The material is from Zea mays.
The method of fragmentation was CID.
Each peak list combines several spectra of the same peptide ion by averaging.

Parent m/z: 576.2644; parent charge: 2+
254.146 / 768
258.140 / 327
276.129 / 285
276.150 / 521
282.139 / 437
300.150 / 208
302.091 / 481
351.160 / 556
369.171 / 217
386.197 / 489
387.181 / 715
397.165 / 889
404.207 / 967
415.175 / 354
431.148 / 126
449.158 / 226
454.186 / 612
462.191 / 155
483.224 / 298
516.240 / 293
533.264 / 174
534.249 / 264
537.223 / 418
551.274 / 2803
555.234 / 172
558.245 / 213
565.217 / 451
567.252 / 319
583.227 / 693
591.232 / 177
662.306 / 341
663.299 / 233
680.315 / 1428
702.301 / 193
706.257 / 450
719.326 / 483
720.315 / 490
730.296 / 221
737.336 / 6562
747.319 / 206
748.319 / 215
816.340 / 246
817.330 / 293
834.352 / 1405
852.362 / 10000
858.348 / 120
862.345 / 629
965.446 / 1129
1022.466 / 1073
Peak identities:
y2	276.150
y3	404.207
y4	551.274
y5	680.315
y6	737.336
y6++	369.171
y7	852.362
y8	965.446
y8++	483.224
y9	1022.466
b3	300.150
b4	415.175
y2-H2O	258.140
y3-H2O	386.197
y3-NH3	387.181
y4-H2O	533.264
y4-NH3	534.249
y5-H2O	662.306
y6-H2O	719.326
y6-NH3	720.315
y7-H2O	834.352
b3-H2O	282.139
b4-H2O	397.165
b5-H2O	454.186
b6-H2O	583.227
b7-H2O	730.296
b8-H2O	858.348
precursor-H2O++	567.252
int. FQ	276.129
int. DGE	302.091
int. DGEF	449.158
int. GEFQ	462.191
y5-H2O isotope	663.299
Match: EGIDGEFQEK
Certainty: confident, 99%
Competing matches: none close
Elemental formula: C49H74N12O20 | Theoretical neutral mass: 1150.5142 Da | Explained intensity: 87% | Cleavages seen: 8 of 9 | Order taken from the database: E9-K10